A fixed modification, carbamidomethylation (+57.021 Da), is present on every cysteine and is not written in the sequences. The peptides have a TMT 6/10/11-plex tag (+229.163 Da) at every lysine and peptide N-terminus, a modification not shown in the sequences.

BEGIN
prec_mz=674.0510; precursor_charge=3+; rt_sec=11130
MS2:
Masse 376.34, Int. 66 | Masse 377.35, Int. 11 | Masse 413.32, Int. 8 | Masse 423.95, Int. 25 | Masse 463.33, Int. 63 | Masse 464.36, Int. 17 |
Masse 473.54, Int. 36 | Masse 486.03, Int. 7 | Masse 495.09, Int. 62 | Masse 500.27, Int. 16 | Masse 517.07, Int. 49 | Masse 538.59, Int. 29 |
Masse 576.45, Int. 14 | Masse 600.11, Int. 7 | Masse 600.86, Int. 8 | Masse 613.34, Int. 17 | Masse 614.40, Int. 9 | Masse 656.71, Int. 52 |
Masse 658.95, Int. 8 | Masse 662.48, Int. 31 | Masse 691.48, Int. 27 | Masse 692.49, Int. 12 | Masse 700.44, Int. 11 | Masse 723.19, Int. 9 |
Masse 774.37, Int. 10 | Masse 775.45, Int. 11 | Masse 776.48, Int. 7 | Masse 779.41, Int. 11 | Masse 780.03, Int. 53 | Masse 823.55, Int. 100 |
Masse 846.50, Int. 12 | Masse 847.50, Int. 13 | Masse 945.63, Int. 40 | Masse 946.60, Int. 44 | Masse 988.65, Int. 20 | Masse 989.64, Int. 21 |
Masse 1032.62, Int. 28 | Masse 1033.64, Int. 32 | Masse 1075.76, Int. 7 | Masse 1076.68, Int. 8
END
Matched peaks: 376.34 is y1, 463.33 is y2, 576.45 is y3, 691.48 is y4, 988.65 is y7, 495.09 is y7(2+), 1075.76 is y8, 538.59 is y8(2+), 775.45 is b5, 846.50 is b6, 423.95 is b6(2+), 945.63 is b7, 473.54 is b7(2+), 1032.62 is b8, 517.07 is b8(2+), 723.19 is b12(2+), 779.41 is b13(2+), 486.03 is y7-18(2+), 600.11 is b10-18(2+), 656.71 is b11-18(2+), 377.35 is y1 M+1, 464.36 is y2 M+1, 692.49 is y4 M+1
Call: SPFS[Formyl]VAVSPSLDLSK
Posterior probability: 45%
Other candidates: S[Formyl]PFSVAVSPSLDLSK (prob. 45%)

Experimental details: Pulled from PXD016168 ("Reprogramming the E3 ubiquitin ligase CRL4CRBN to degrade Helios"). Biological source: Homo sapiens. The digest was prepared with trypsin. Instrument: Orbitrap Fusion Lumos, CID. Fragment tolerance: 0.5 m/z.